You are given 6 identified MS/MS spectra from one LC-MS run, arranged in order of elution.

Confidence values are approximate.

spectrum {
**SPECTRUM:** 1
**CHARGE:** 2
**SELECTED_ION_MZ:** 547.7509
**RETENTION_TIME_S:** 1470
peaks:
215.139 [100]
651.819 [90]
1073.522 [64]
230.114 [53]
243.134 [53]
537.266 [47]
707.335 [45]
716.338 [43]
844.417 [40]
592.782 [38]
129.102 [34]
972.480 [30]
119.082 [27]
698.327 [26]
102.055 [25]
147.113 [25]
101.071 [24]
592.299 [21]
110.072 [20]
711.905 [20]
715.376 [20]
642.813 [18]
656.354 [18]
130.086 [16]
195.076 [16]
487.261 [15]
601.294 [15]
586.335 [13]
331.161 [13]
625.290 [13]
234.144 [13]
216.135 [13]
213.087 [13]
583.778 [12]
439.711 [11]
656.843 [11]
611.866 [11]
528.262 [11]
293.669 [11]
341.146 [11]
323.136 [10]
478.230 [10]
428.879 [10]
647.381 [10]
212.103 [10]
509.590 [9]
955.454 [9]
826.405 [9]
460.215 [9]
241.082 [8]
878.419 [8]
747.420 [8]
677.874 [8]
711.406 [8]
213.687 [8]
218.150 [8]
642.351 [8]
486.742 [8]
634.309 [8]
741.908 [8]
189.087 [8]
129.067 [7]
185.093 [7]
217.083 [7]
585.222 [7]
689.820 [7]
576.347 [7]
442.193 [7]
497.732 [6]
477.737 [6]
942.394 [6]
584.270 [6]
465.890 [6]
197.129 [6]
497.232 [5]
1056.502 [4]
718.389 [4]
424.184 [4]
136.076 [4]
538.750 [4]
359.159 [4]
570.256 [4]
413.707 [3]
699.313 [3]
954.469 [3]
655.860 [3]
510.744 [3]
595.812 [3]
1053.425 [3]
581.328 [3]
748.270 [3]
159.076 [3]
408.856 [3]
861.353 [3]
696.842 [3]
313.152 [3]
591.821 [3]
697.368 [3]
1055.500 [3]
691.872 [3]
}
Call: TDGCHAYLSK
Estimated probability: 0.90
PTMs: none
Molecular formula: C46H71N13O16S
Calculated monoisotopic mass: 1093.4862 Da
Error: +0.9 ppm
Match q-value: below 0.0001
Protein match: Adenylyl cyclase-associated protein 1 (Cap1, P40124)
Ions assigned: 110.072 (immonium H), 129.102 (y(1)-H2O), 130.086 (y(1)-NH3), 136.076 (immonium Y), 147.113 (y(1)), 189.087 (a(2)), 216.135 (y(2)-H2O), 217.083 (b(2)), 234.144 (y(2)), 439.711 (y(8)²⁺), 497.232 (y(9)²⁺), 497.732 (y(9)²⁺ M+1), 538.750 (p-H2O²⁺), 581.328 (y(5)), 718.389 (y(6)), 748.270 (b(7)), 861.353 (b(8)), 878.419 (y(8))

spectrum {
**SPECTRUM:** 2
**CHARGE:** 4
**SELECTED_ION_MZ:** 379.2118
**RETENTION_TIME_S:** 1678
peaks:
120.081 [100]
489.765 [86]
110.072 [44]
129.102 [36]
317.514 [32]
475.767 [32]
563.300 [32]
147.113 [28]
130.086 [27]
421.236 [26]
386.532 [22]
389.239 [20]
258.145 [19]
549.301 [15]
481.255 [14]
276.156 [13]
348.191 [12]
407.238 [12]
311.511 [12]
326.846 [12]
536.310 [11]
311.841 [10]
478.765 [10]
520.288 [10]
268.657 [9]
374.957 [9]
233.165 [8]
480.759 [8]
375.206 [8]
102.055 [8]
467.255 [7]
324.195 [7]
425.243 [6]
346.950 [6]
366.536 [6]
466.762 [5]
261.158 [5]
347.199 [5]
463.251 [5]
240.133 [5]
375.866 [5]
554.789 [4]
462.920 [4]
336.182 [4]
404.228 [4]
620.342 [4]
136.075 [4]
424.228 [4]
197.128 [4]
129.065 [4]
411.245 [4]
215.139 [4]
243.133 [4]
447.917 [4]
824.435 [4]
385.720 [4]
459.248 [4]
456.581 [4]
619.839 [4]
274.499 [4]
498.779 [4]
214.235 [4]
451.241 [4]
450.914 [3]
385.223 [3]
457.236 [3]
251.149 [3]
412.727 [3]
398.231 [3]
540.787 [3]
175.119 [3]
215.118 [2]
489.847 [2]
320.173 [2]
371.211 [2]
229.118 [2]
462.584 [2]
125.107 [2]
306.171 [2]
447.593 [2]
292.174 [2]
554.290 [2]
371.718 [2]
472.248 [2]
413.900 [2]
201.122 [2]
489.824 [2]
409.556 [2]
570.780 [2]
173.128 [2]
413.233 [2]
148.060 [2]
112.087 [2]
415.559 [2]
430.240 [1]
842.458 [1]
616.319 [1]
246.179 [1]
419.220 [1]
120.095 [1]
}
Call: EQRTRVAHFLEK
Estimated probability: 0.99
PTMs: none
Molecular formula: C66H108N22O19
Calculated monoisotopic mass: 1512.8161 Da
Error: +1.3 ppm
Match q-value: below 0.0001
Protein match: Coatomer subunit beta' (Copb2, O55029)
Ions assigned: 102.055 (a(1)), 110.072 (immonium H), 112.087 (immonium R-NH3), 120.081 (immonium F), 129.102 (y(1)-H2O), 130.086 (y(1)-NH3), 147.113 (y(1)), 215.139 (internal LE-CO), 233.165 (internal FL-CO), 243.133 (internal LE), 258.145 (y(2)-H2O), 261.158 (internal FL), 268.657 (y(4)²⁺), 276.156 (y(2)), 326.846 (b(8)³⁺), 336.182 (b(5)²⁺), 346.950 (y(11)⁴⁺), 347.199 (y(11)⁴⁺ M+1), 374.957 (p-NH3⁴⁺), 375.206 (p-NH3⁴⁺ M+1), 375.866 (b(9)³⁺), 385.720 (b(6)²⁺), 389.239 (y(3)), 412.727 (b(7)-NH3²⁺), 413.233 (y(7)-H2O²⁺), 421.236 (b(7)²⁺), 456.581 (b(11)³⁺), 480.759 (b(8)-H2O²⁺), 481.255 (b(8)-NH3²⁺), 489.765 (b(8)²⁺), 536.310 (y(4)), 554.290 (b(9)-H2O²⁺), 554.789 (b(9)-NH3²⁺), 563.300 (b(9)²⁺), 619.839 (b(10)²⁺), 620.342 (b(10)²⁺ M+1), 824.435 (b(7)-NH3)

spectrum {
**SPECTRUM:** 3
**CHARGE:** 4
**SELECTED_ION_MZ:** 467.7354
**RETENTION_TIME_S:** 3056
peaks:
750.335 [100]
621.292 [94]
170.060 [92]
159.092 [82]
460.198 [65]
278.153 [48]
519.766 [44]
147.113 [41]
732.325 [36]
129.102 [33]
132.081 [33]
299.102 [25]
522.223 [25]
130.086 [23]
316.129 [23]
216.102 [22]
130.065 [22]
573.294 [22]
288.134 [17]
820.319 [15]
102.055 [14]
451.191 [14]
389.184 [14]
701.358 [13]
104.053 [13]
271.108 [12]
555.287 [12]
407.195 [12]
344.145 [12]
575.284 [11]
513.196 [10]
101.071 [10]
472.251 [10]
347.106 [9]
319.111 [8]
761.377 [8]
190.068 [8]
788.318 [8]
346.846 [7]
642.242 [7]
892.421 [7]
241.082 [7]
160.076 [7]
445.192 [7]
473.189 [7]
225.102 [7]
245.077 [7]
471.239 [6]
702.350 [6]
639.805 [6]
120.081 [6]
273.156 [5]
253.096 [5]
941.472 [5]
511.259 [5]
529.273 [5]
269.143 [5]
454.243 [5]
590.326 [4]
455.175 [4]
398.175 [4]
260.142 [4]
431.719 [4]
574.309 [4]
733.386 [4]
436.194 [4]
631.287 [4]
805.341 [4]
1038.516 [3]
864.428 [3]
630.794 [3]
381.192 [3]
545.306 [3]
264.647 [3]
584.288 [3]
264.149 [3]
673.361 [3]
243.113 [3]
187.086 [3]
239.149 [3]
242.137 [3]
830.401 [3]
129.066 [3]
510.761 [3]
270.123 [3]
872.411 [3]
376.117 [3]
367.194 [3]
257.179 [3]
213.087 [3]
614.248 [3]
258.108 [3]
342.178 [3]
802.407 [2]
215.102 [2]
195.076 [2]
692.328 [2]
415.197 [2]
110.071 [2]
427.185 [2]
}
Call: VRDTTQEPCGRLSFMK
Estimated probability: 0.99
PTMs: none
Molecular formula: C78H130N24O25S2
Calculated monoisotopic mass: 1866.9080 Da
Error: +2.4 ppm
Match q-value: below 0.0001
Protein match: Ankyrin-2 (Ank2, Q8C8R3)
Ions assigned: 101.071 (immonium Q), 102.055 (immonium E), 104.053 (immonium M), 120.081 (b(2)-NH3²⁺), 129.102 (y(1)-H2O), 130.086 (y(1)-NH3), 147.113 (y(1)), 239.149 (b(2)-NH3), 260.142 (y(2)-H2O), 278.153 (y(2)), 342.178 (b(6)-H2O²⁺), 346.846 (y(9)³⁺), 407.195 (b(7)-NH3²⁺), 415.197 (b(11)³⁺), 454.243 (b(4)-H2O), 471.239 (y(8)²⁺), 472.251 (b(4)), 510.761 (y(9)-H2O²⁺), 519.766 (y(9)²⁺), 545.306 (a(5)), 555.287 (b(5)-H2O), 573.294 (b(5)), 575.284 (y(10)-H2O²⁺), 584.288 (y(10)²⁺), 639.805 (y(11)-NH3²⁺), 673.361 (a(6)), 701.358 (b(6)), 802.407 (a(7)), 830.401 (b(7)), 941.472 (y(8)), 1038.516 (y(9))

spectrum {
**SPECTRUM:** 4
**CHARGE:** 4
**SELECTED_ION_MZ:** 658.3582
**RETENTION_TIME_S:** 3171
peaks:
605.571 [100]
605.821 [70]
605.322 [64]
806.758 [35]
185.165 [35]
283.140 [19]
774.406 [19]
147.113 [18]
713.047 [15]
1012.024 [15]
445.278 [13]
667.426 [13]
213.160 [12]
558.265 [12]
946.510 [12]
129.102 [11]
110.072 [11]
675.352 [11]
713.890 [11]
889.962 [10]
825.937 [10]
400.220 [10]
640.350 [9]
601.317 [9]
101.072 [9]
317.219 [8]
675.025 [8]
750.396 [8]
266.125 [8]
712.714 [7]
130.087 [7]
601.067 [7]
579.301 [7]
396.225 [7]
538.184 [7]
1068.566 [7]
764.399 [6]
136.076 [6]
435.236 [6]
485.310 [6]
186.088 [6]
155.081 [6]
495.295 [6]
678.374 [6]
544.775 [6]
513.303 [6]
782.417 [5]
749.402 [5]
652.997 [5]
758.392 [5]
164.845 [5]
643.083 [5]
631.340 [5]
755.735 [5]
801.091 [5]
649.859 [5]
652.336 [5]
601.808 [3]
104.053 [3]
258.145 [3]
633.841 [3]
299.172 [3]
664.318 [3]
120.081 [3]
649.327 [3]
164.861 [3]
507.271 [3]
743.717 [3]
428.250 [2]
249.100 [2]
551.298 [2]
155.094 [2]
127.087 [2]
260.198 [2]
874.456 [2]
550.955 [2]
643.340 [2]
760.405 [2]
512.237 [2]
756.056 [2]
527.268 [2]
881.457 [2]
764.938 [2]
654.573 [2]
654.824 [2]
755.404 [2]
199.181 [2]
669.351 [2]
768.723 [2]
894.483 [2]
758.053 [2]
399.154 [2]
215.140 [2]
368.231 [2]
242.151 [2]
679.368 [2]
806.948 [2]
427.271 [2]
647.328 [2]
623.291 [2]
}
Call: VLPGQIMLQSHASQRPSKPEVAEK
Estimated probability: 0.99
PTMs: none
Molecular formula: C114H192N34O35S
Calculated monoisotopic mass: 2629.4010 Da
Error: +1.0 ppm
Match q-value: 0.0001
Protein match: BTB/POZ domain-containing protein 8 (Btbd8, D3YUB6)
Ions assigned: 101.072 (immonium Q), 104.053 (immonium M), 110.072 (immonium H), 129.102 (y(1)-H2O), 130.087 (y(1)-NH3), 147.113 (y(1)), 185.165 (a(2)), 213.160 (b(2)), 258.145 (y(2)-H2O), 283.140 (internal PGQ), 299.172 (internal GQI), 396.225 (internal LPGQ), 428.250 (y(4)-H2O), 435.236 (y(8)-H2O²⁺), 495.295 (b(5)), 527.268 (internal PGQIM), 550.955 (y(15)³⁺), 605.322 (y(22)⁴⁺), 605.571 (y(22)⁴⁺ M+1), 605.821 (y(22)⁴⁺ M+2), 631.340 (y(17)³⁺), 640.350 (internal PGQIML), 675.025 (y(18)³⁺), 678.374 (y(12)²⁺), 712.714 (y(19)³⁺), 713.047 (y(19)³⁺ M+1), 713.890 (y(13)²⁺), 755.404 (y(20)³⁺), 755.735 (y(20)³⁺ M+1), 774.406 (y(21)³⁺), 782.417 (y(14)²⁺), 806.758 (y(22)³⁺), 825.937 (y(15)²⁺), 881.457 (y(16)-NH3²⁺), 889.962 (y(16)²⁺), 946.510 (y(17)²⁺), 1012.024 (y(18)²⁺), 1068.566 (y(19)²⁺)

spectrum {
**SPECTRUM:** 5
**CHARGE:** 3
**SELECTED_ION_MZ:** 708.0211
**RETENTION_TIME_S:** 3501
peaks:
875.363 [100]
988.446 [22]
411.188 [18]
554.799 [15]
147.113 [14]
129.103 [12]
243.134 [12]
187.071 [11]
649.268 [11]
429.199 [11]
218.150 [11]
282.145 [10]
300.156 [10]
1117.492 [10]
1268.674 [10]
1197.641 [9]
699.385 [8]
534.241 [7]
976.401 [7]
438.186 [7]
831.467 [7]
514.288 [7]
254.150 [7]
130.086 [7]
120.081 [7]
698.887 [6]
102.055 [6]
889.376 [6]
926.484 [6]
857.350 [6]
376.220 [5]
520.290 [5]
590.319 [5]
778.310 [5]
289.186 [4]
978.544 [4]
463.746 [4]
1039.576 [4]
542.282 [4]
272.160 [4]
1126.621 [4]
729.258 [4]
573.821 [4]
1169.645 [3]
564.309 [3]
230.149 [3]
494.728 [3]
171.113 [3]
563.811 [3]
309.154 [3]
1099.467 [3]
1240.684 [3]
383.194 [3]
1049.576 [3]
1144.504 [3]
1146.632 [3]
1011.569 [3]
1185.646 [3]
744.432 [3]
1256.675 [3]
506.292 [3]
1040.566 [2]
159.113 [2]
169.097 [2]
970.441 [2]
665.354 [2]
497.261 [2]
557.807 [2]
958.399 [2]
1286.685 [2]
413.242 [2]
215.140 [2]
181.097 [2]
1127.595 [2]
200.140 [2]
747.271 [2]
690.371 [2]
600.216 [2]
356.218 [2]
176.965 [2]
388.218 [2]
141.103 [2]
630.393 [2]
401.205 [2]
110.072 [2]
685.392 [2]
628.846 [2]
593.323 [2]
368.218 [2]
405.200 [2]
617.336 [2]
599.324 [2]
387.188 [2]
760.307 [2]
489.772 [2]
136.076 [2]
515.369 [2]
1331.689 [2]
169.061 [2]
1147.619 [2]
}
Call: ETRNSWDSPAFSNDVIRK
Estimated probability: 0.90
PTMs: none
Molecular formula: C91H140N28O31
Calculated monoisotopic mass: 2121.0239 Da
Error: +8.3 ppm
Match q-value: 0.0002
Protein match: IQ motif and SEC7 domain-containing protein 1 (Iqsec1, Q8R0S2)
Ions assigned: 102.055 (a(1)), 120.081 (immonium F), 129.103 (y(1)-H2O), 130.086 (y(1)-NH3), 147.113 (y(1)), 200.140 (y(3)-NH3²⁺), 489.772 (y(8)²⁺), 515.369 (y(4)), 573.821 (y(10)²⁺), 617.336 (y(11)²⁺), 630.393 (y(5)), 744.432 (y(6)), 831.467 (y(7)), 889.376 (b(7)), 958.399 (b(8)-H2O), 976.401 (b(8)), 978.544 (y(8)), 1049.576 (y(9)), 1144.504 (b(10)), 1146.632 (y(10))
Likely co-fragmented peptide: EGLELPEDEEEK, charge 2, m/z 708.82; its peaks: 187.071 (b(2)), 300.156 (b(3)), 405.200 (y(3)), 429.199 (b(4)), 534.241 (y(4)), 542.282 (b(5)), 649.268 (y(5)), 778.310 (y(6)), 875.363 (y(7)), 988.446 (y(8)), 1117.492 (y(9))

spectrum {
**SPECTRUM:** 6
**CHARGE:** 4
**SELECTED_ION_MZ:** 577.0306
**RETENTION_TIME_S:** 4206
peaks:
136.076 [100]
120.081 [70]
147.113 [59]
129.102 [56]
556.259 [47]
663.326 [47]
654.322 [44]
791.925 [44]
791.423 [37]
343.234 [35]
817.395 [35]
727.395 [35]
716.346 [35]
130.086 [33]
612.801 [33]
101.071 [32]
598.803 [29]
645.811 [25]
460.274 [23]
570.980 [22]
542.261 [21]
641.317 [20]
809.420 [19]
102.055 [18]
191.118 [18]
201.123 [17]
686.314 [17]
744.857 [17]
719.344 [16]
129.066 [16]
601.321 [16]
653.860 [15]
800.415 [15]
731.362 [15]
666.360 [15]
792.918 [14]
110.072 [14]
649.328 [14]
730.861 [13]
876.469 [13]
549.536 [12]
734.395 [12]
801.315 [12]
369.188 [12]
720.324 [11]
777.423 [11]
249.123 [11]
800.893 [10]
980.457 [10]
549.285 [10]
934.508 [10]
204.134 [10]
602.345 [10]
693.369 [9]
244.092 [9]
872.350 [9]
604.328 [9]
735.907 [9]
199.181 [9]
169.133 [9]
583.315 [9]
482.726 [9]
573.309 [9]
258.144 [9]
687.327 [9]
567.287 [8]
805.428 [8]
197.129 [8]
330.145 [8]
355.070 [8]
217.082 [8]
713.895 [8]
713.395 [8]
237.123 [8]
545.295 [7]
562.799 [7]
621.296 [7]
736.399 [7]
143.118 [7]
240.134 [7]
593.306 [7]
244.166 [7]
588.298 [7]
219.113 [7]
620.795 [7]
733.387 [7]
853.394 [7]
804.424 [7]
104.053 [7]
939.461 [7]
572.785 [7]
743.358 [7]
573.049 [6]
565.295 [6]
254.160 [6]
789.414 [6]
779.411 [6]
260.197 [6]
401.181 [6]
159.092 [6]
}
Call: TNERRGFCFITYTDEEPVK
Estimated probability: 0.99
PTMs: none
Molecular formula: C101H153N27O33S
Calculated monoisotopic mass: 2304.0845 Da
Error: +3.8 ppm
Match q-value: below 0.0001
Protein match: Heterogeneous nuclear ribonucleoprotein D-like (Hnrnpdl, Q9Z130)
Ions assigned: 102.055 (immonium E), 120.081 (immonium F), 129.102 (y(1)-H2O), 130.086 (y(1)-NH3), 136.076 (immonium Y), 147.113 (y(1)), 343.234 (y(3)), 482.726 (b(8)²⁺), 556.259 (b(9)²⁺), 601.321 (y(5)), 612.801 (b(10)²⁺), 654.322 (y(16)³⁺), 663.326 (b(11)²⁺), 716.346 (y(6)), 744.857 (b(12)²⁺), 817.395 (y(7)), 980.457 (y(8))

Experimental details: The sample under study is from Mus musculus. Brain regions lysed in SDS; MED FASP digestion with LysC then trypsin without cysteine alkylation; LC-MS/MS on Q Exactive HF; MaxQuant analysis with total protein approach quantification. Sample details: strain: C57BL/10J; extract: SDS lysate, MED FASP LysC and trypsin digest. Proteolysis: trypsin. Mass spectrometer Q Exactive HF, fragmentation HCD.